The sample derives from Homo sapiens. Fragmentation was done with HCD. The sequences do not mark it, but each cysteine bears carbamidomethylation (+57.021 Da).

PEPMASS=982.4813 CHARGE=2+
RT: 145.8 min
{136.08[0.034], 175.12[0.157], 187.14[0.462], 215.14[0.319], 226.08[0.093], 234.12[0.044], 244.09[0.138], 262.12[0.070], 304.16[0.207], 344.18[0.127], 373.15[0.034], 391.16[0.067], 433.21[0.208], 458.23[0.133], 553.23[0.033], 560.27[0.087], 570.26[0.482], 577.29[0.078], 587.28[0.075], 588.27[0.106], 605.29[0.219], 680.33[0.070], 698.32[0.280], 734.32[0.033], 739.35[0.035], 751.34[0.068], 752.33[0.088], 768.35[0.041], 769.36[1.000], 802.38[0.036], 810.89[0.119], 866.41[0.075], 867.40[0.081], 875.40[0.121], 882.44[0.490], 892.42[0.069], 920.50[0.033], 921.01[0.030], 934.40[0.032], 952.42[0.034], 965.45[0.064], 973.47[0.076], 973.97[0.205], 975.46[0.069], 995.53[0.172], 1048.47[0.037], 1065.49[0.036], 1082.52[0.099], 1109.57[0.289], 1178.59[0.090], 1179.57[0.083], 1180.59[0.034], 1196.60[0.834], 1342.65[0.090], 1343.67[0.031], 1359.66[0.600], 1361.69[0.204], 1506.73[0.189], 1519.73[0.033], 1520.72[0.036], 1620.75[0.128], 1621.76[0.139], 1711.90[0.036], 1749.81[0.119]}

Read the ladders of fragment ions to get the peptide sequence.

A precursor at m/z 982.4813 with charge 2+ means a neutral mass of 1962.948 Da.

For the y series, read from the C-terminus and start from water plus a proton (19.018):
y1 175.12: +156.10 = R
y2 304.16: +129.04 = E
y3 433.21: +129.05 = E
y4 570.26: +137.05 = H
y5 698.32: +128.06 = Q
y6 769.36: +71.04 = A
y7 882.44: +113.08 = L/I
y8 995.53: +113.09 = L/I
y9 1109.57: +114.04 = N
y10 1196.60: +87.03 = S
y11 1359.66: +163.06 = Y
y12 1506.73: +147.07 = F
y14 1749.81: +243.08 = a mass that would fit D + Q, or E + N
From: last y ion; to: whole peptide (MH+); difference: 214.15 = a mass that would fit L/I + T

b ladder (N-terminus first), start = proton (1.007):
b2 215.14: +214.13 = a mass that would fit L/I + T
b3 344.18: +129.04 = E
b4 458.23: +114.05 = N
b5 605.29: +147.06 = F
b6 768.35: +163.06 = Y
b(n) 1082.52: +314.17 = a mass that would fit K + W

Putting the steps together: [gap 214.13]ENFYSNLLAQHEER. This is not a full sequence. Read L as L or I.

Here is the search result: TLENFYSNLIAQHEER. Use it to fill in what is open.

214.13 = TL (calculated 214.132)
Whole peptide: calculated 1962.944 Da, measured 1962.948.

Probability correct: 0.99
Fragment assignments:
| m/z | ion |
|---|---|
| 175.12 | y1 |
| 304.16 | y2 |
| 433.21 | y3 |
| 570.26 | y4 |
| 698.32 | y5 |
| 769.36 | y6 |
| 882.44 | y7 |
| 995.53 | y8 |
| 1109.57 | y9 |
| 1196.60 | y10 |
| 1359.66 | y11 |
| 1506.73 | y12 |
| 810.89 | y13++ |
| 1749.81 | y14 |
| 875.40 | y14++ |
| 215.14 | b2 |
| 344.18 | b3 |
| 458.23 | b4 |
| 605.29 | b5 |
| 768.35 | b6 |
| 1082.52 | b9 |
| 553.23 | y4-NH3 |
| 752.33 | y6-NH3 |
| 1179.57 | y10-NH3 |
| 1342.65 | y11-NH3 |
| 802.38 | y13-NH3++ |
| 866.41 | y14-H2O++ |
| 587.28 | b5-H2O |
| 588.27 | b5-NH3 |
| 1065.49 | b9-NH3 |
| 187.14 | a2 |
| 577.29 | a5 |
| 973.47 | prec-H2O++ |
| 973.97 | prec-NH3++ |
| 226.08 | internal EN-H2O |
| 234.12 | internal NF-CO |
| 244.09 | internal EN |
| 262.12 | internal NF |
| 373.15 | internal ENF-H2O |
| 391.16 | internal ENF |
| 136.08 | imm(Y) |